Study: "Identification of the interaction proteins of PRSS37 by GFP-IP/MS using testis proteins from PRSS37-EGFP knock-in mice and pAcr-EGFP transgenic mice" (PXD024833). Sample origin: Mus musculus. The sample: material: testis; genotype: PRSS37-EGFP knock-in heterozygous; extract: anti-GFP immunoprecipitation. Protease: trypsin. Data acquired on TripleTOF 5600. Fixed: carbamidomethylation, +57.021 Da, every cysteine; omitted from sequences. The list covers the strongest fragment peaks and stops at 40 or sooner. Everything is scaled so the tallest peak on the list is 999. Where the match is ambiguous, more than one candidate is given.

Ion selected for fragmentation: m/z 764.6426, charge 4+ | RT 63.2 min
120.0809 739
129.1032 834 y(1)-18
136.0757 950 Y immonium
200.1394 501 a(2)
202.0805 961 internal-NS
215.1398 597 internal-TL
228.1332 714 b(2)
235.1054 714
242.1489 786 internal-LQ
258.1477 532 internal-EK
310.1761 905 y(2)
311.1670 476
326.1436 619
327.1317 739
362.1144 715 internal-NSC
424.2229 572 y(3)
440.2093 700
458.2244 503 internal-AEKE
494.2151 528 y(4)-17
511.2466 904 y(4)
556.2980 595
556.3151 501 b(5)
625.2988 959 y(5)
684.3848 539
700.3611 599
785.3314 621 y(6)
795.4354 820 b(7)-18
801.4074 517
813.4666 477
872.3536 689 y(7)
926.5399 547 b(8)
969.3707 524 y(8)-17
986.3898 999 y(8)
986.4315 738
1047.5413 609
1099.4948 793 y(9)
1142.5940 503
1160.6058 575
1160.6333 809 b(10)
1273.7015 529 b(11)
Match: INKAEKEIYALQNTLQVLNSCNSNYK - very strong
Mods: only the fixed ones | Elemental formula: C132H215N37O44S | Explained intensity: 66% | Bond coverage: 13 of 25 | Observed mass: 3054.541 Da | Stretches of unproven order: I1-N2, K3-E5, K6-I8, Y9-A10, Q12-V17, Y25-K26